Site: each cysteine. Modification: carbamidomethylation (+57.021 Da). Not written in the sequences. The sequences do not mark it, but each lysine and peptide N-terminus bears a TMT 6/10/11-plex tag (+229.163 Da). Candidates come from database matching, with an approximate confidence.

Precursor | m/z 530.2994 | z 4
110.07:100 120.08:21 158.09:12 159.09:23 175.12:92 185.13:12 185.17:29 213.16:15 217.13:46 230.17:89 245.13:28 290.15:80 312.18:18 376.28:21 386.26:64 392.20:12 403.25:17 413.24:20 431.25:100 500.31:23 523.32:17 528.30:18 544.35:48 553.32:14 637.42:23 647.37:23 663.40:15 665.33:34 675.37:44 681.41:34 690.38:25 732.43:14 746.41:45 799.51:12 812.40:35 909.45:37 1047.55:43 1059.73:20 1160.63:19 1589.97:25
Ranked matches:
* GGSPFAIVITQQHQIHR, 99%
Mods: only the fixed ones
Theoretical neutral mass: 2117.1697 Da
Precursor mass error: -0.6 ppm
Share of listed intensity explained: 62%
Bonds covered: 10 of 16
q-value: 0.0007
From protein: Nuclear receptor coactivator 5 (NCOA5, Q9HCD5)
Taxon: Homo sapiens
Measured neutral mass: 2117.168 Da
Residues whose order the peaks leave open: G1-S3, I7-V8, T10-Q12, Q14-I15
Fragment matches: 110.07 = imm(H), 120.08 = imm(F), 158.09 = y1-NH3, 175.12 = y1, 185.13 = internal AI, 185.17 = internal IV-CO, 213.16 = internal IV, 217.13 = internal PF-CO, 230.17 = intact tag, 245.13 = internal PF, 312.18 = y2, 403.25 = a3, 413.24 = b3-H2O, 431.25 = b3, 500.31 = a4, 528.30 = b4, 553.32 = y4, 647.37 = a5, 675.37 = b5, 690.38 = y5, 746.41 = b6, 1047.55 = y8, 1160.63 = y9

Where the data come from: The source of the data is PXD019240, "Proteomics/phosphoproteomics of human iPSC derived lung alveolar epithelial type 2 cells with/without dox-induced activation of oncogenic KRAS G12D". The sample was taken from Homo sapiens. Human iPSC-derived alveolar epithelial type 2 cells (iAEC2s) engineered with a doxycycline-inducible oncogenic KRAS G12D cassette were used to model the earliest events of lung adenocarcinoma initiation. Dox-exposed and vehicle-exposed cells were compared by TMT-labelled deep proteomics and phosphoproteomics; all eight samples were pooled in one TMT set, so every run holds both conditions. Experimental condition: strain: iPSC line with NKX2-1 GFP and SFTPC tdTomato reporters; material: iPSC-derived alveolar epithelial type 2 cells; genotype: doxycycline-inducible KRAS G12D in AAVS1; extract: whole proteome; tmt mix: doxycycline vs vehicle. Protease for the digest: trypsin. The mass spectrometer was Q Exactive HF-X. Charge deconvolution was applied to those fragments whose charge was readable.